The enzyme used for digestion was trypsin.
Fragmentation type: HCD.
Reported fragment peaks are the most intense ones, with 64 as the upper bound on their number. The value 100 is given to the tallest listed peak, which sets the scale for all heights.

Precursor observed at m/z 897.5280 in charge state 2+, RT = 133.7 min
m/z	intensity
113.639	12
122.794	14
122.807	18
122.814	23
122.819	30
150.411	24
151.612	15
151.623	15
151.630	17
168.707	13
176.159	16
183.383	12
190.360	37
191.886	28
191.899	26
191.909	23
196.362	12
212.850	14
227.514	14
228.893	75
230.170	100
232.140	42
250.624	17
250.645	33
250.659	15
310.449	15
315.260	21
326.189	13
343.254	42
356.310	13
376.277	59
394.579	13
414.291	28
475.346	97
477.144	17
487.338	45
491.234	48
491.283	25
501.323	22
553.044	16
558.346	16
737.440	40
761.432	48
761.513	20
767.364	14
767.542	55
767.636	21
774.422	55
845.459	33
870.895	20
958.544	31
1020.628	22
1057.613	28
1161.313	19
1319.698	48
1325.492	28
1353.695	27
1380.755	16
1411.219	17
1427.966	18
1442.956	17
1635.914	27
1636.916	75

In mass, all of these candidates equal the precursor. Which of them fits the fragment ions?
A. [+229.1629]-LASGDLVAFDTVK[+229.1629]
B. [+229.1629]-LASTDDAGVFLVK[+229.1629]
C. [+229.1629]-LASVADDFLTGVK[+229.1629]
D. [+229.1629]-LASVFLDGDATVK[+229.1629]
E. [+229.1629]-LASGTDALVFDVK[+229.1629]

It's E: [+229.1629]-LASGTDALVFDVK[+229.1629].

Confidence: 99%
Peak annotations: 376.277 y1 | 475.346 y2 | 737.440 y4 | 1020.628 y7 | 1380.755 y11 | 343.254 b1 | 414.291 b2 | 501.323 b3 | 558.346 b4 | 774.422 b6 | 845.459 b7 | 958.544 b8 | 1057.613 b9 | 1319.698 b11 | 315.260 a1 | 230.170 tag ion